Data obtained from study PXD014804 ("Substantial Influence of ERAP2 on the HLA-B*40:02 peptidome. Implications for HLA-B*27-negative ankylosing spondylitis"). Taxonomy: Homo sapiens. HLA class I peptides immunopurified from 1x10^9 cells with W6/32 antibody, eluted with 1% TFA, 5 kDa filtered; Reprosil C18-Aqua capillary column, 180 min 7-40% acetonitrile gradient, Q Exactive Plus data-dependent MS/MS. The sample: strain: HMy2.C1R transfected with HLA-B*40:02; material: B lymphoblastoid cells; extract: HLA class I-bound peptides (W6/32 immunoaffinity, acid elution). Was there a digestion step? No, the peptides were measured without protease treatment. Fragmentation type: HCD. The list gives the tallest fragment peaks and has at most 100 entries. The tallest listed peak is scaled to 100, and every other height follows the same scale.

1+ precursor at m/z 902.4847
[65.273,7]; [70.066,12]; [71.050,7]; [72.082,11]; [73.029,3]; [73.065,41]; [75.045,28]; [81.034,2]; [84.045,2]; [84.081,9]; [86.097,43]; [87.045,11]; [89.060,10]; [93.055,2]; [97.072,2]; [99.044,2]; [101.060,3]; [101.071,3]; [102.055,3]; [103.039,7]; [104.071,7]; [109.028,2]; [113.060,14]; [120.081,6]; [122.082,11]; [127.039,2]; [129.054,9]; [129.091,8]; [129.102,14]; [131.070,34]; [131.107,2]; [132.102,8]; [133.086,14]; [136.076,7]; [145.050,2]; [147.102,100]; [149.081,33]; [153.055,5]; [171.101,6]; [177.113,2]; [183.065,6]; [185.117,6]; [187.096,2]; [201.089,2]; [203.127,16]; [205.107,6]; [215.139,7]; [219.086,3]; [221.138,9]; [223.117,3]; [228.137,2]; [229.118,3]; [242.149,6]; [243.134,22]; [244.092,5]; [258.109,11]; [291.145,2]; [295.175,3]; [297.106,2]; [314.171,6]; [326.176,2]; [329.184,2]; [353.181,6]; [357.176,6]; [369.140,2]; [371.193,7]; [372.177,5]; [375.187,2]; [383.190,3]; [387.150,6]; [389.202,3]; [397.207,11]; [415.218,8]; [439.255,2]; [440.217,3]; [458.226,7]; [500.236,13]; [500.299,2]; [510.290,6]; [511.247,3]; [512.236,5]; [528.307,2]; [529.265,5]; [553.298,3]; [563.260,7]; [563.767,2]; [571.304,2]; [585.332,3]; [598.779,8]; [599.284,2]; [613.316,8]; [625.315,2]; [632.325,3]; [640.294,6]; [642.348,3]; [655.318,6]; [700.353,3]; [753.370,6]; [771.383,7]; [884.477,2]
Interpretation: LEATINEL - firm
Theoretical neutral mass: 901.4757 Da | Mass error: +2.0 ppm | Matched intensity: 19% | Bond coverage: 6 of 7 | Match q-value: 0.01 | Protein: Thioredoxin (TXN, P10599) | Organism: Homo sapiens | Neutral mass: 901.477 Da | Stretches of unproven order: L1-E2
Peak identities: y_1 132.102 | y_3 375.187 | b_2 243.134 | b_3 314.171 | b_4 415.218 | b_5 528.307 | b_6 642.348 | b_7 771.383 | y_3-H2O 357.176 | y_5-H2O 571.304 | b_4-H2O 397.207 | b_5-H2O 510.290 | b_6-NH3 625.315 | b_7-H2O 753.370 | a_2 215.139 | prec-H2O 884.477 | imm E-H2O 84.045 | imm L/I 86.097 | imm E 102.055